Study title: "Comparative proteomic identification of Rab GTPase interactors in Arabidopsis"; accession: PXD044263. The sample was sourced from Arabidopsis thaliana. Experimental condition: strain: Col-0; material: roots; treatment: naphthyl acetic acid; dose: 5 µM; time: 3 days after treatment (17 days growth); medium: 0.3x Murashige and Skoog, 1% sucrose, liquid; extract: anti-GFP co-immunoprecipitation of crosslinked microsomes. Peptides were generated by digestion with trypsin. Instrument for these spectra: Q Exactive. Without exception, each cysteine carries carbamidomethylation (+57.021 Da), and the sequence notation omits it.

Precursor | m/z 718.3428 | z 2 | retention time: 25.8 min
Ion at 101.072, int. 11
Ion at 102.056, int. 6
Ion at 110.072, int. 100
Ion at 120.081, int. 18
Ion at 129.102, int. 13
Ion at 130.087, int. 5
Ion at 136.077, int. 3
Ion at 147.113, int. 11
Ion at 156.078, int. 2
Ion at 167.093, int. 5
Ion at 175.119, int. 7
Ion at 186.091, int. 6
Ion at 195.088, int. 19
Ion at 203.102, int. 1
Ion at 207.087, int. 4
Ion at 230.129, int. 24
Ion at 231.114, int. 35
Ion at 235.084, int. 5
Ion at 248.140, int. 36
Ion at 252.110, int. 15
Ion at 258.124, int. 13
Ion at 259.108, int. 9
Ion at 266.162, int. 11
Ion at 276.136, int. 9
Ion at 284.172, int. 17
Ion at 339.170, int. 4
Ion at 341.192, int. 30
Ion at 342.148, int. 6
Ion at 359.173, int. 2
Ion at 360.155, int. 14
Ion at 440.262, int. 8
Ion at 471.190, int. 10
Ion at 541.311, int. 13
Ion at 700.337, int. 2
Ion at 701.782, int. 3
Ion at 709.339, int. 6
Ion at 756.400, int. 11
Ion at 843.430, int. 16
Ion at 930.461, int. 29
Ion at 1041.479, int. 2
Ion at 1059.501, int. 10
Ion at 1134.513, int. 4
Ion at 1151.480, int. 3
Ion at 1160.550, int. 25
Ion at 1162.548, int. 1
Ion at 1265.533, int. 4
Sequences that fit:
#1 QFTESSSQTVGHK: 99%
Mods: none
Molecular formula: C60H94N18O23
Theoretical neutral mass: 1434.6739 Da
Precursor error: -2.0 ppm
Share of listed intensity explained: 77%
Cleavages seen: 10 of 12
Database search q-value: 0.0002
Precursor neutral mass: 1434.671 Da
Stretches of unproven order: Q1-F2, S7-Q8
Identified fragments:
147.113 → y1
284.172 → y2
341.192 → y3
440.262 → y4
541.311 → y5
756.400 → y7
843.430 → y8
930.461 → y9
1059.501 → y10
1160.550 → y11
276.136 → b2
129.102 → y1-H2O
130.087 → y1-NH3
266.162 → y2-H2O
258.124 → b2-H2O
259.108 → b2-NH3
359.173 → b3-H2O
360.155 → b3-NH3
1134.513 → b11-H2O
101.072 → a1
248.140 → a2
709.339 → prec-H2O^2
167.093 → internal GH-CO
195.088 → internal GH
102.056 → immonium E
110.072 → immonium H
120.081 → immonium F